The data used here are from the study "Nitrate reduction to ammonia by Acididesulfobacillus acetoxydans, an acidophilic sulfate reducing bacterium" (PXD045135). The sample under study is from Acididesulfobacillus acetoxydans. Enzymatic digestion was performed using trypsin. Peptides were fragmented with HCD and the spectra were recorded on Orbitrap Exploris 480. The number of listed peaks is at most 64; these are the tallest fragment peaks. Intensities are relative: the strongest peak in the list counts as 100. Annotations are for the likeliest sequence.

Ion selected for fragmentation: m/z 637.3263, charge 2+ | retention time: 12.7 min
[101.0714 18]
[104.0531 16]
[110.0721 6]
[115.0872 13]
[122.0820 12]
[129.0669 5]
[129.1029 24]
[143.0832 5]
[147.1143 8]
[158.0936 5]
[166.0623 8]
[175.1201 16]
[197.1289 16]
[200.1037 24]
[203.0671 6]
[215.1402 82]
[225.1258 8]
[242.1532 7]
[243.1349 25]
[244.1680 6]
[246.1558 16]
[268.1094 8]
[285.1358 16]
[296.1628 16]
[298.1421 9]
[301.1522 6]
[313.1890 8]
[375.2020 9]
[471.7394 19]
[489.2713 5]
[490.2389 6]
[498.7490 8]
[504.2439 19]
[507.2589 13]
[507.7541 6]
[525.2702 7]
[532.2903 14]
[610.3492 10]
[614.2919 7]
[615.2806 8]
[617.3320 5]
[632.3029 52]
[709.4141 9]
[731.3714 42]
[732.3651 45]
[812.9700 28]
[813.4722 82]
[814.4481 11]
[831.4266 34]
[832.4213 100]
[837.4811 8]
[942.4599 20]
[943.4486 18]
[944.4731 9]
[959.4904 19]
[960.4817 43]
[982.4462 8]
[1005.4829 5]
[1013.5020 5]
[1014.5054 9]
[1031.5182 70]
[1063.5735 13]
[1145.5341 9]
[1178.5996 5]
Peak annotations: {"y1 +R": 175.1201, "y2 +A": 246.1558, "y3 +E": 375.2020, "y4 +E": 504.2439, "y5 +Q": 632.3029, "y6 +V": 731.3714, "y7 +T": 832.4213, "y8 +Q": 960.4817, "y9 +A": 1031.5182, "b2 +EI": 243.1349, "y1-NH3": 158.0936, "y5-H2O": 614.2919, "y5-NH3": 615.2806, "y8-NH3": 943.4486, "y8-H2O 2+": 471.7394, "y9-H2O": 1013.5020, "y9-H2O 2+": 507.2589, "y9-NH3 2+": 507.7541, "b2-H2O": 225.1258, "b3-H2O": 296.1628, "b5-H2O": 525.2702, "a2": 215.1402, "internal AQ": 200.1037, "internal AQT": 301.1522, "internal IAQ": 313.1890, "imm. Q": 101.0714}
Match: EIAQTVQEEAR
Confidence: 99%
Alternatives: none
Elemental formula: C52H88N16O21; Monoisotopic mass: 1272.6310 Da; Error: +5.5 ppm; Share of listed intensity explained: 55%; Backbone bonds with an ion: 9 of 10; Protein: Valine--tRNA ligase (valS, A0A8S0XA20); Location: 859-869; Taxon: Acididesulfobacillus acetoxydans; Observed mass: 1272.638 Da; Residues the ladder does not order: E1-I2
Likely also present: DSIQVDQDQVK, 2+, precursor 637.82. Ions: y1 147.1143, b2 203.0671, y4 489.2713, y5 617.3320, y7 831.4266, y8 959.4904